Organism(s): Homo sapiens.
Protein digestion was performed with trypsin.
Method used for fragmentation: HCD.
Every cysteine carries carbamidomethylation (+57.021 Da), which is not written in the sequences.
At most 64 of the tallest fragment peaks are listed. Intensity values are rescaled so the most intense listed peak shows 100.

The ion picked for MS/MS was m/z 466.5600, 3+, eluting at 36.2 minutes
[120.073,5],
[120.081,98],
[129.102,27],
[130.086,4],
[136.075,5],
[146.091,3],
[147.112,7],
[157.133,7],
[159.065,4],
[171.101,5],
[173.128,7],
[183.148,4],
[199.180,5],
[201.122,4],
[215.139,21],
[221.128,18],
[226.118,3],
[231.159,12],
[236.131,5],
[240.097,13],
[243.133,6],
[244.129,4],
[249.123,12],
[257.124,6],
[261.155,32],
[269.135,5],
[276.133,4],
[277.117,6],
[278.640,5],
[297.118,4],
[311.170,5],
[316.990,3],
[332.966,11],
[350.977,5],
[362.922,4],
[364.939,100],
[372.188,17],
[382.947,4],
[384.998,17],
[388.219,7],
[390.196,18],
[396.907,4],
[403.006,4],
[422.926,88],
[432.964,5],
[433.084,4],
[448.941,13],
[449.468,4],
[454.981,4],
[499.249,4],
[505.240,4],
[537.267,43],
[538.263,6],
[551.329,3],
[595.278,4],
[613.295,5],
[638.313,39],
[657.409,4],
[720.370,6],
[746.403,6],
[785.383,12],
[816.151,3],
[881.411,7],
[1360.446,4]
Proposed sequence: IEQQGGFTFENK
How sure: 0.99
Alternative assignments: none
Modifications: none | Error: -2.9 ppm | Organism: Homo sapiens | Residues whose order the peaks leave open: I1-E2
Ion assignments:
[120.073,5] "?",
[120.081,98] "imm F",
[129.102,27] "y1-H2O",
[130.086,4] "y1-NH3",
[136.075,5] "?",
[146.091,3] "?",
[147.112,7] "y1",
[157.133,7] "?",
[159.065,4] "?",
[171.101,5] "?",
[173.128,7] "?",
[183.148,4] "?",
[199.180,5] "?",
[201.122,4] "?",
[215.139,21] "a2",
[221.128,18] "internal FT-CO",
[226.118,3] "?",
[231.159,12] "?",
[236.131,5] "?",
[240.097,13] "?",
[243.133,6] "b2",
[244.129,4] "y2-NH3",
[249.123,12] "internal FT",
[257.124,6] "internal QQ",
[261.155,32] "y2",
[269.135,5] "y4++",
[276.133,4] "?",
[277.117,6] "internal FE",
[278.640,5] "?",
[297.118,4] "?",
[311.170,5] "?",
[316.990,3] "?",
[332.966,11] "?",
[350.977,5] "?",
[362.922,4] "?",
[364.939,100] "?",
[372.188,17] "y3-H2O",
[382.947,4] "?",
[384.998,17] "?",
[388.219,7] "?",
[390.196,18] "y3",
[396.907,4] "?",
[403.006,4] "?",
[422.926,88] "?",
[432.964,5] "?",
[433.084,4] "?",
[448.941,13] "?",
[449.468,4] "?",
[454.981,4] "?",
[499.249,4] "b4",
[505.240,4] "y9-H2O++",
[537.267,43] "y4",
[538.263,6] "b5-H2O",
[551.329,3] "?",
[595.278,4] "b6-H2O",
[613.295,5] "b6",
[638.313,39] "y5",
[657.409,4] "?",
[720.370,6] "?",
[746.403,6] "?",
[785.383,12] "y6",
[816.151,3] "?",
[881.411,7] "y8-H2O",
[1360.446,4] "?"